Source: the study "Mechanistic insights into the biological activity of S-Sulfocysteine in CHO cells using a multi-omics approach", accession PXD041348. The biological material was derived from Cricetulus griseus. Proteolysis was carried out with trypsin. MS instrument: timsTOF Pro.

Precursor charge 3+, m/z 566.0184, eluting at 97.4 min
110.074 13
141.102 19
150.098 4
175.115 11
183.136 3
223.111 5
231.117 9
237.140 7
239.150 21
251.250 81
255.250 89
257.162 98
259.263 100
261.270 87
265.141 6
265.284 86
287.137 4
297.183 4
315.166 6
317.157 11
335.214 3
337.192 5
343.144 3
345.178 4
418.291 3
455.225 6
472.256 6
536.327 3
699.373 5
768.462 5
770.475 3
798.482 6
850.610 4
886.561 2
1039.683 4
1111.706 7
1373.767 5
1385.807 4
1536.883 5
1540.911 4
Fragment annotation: 472.256 = y4+ | 699.373 = y6+ +NI | 850.610 = b2+ +[+304.2071]-K[+304.2071]L | 1111.706 = b4+ +FN | 287.137 = y2-NH3+ | 455.225 = y4-NH3+
Top hit: [+304.2071]-K[+304.2071]LFNIPAER
Certainty: 0.90
Calculated mass: 1695.0329 Da | Precursor mass error: +0.3 ppm | Share of listed intensity explained: 4% | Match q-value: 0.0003 | Residues whose order the peaks leave open: K1-L2, P6-R9